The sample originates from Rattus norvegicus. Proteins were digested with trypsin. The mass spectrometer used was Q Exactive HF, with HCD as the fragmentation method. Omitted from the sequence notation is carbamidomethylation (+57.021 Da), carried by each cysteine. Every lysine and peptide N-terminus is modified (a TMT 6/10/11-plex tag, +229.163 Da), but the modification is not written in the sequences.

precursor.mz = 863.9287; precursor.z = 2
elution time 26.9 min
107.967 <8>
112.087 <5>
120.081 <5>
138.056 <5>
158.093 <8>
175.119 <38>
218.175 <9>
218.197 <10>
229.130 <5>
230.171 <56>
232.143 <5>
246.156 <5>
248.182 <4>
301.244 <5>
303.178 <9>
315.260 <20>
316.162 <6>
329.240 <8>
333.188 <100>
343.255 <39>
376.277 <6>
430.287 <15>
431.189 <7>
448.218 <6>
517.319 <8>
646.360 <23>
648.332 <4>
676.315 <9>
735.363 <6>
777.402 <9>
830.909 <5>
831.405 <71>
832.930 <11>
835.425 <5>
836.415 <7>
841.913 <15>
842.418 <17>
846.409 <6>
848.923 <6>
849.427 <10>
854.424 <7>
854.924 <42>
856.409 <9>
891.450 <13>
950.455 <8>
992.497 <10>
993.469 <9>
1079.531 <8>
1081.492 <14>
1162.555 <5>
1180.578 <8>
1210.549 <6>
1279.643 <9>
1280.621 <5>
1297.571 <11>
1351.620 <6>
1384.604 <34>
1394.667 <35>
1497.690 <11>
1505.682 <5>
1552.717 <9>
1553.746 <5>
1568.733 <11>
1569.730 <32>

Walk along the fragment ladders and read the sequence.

Precursor record: m/z 863.9287 | charge 2+ | neutral mass 1725.843 Da.

For the y series, read from the C-terminus and start from water plus a proton (19.018):
y1 175.119: +156.101 = R
y2 246.156: +71.037 = A
y3 333.188: +87.032 = S
y4 448.218: +115.030 = a mass that would fit D
y6 648.332: +200.114 = a mass that would fit L/I + S, or T + V
y7 735.363: +87.031 = S
y8 836.415: +101.052 = T
y9 950.455: +114.040 = N
y10 1081.492: +131.037 = M
y11 1210.549: +129.057 = E
y12 1297.571: +87.022 = S
y13 1384.604: +87.033 = S
Taking the last y ion from MH+ leaves 342.25 = L/I with the terminal +229.16

b ions read from the N-terminal end; the starting point is a proton (1.007):
b1 343.255: +342.248 = L/I with the terminal +229.16
b2 430.287: +87.032 = S
b3 517.319: +87.032 = S
b4 646.360: +129.041 = E
b5 777.402: +131.042 = M
b6 891.450: +114.048 = N
b7 992.497: +101.047 = T
b8 1079.531: +87.034 = S
b9 1180.578: +101.047 = T
b10 1279.643: +99.065 = V
b11 1394.667: +115.024 = a mass that would fit D
The whole peptide (MH+ - H2O) lies 314.17 above the last b ion, matching a stretch of undetermined residues

These singly charged ions give only part of the sequence: LSSEMNTSTV(115.024 Da)SAR. L = Leu or Ile.

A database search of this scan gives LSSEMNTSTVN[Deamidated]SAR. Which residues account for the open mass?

Gap 115.024 -> N[Deamidated] (115.027)
Its calculated mass is 1725.841 Da, and the precursor gives 1725.843.

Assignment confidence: confident, 99%
Fragment annotation:
112.087: Imm-R-NH3
158.093: y1-NH3
175.119: y1
229.130: y2-NH3
230.171: intact tag
246.156: y2
315.260: a1
316.162: y3-NH3
333.188: y3
343.255: b1
430.287: b2
431.189: y4-NH3
448.218: y4
517.319: b3
646.360: b4
648.332: y6
735.363: y7
777.402: b5
836.415: y8
854.924: p-H2O²⁺
891.450: b6
950.455: y9
992.497: b7
1079.531: b8
1081.492: y10
1162.555: b9-H2O
1180.578: b9
1210.549: y11
1279.643: b10
1297.571: y12
1384.604: y13
1394.667: b11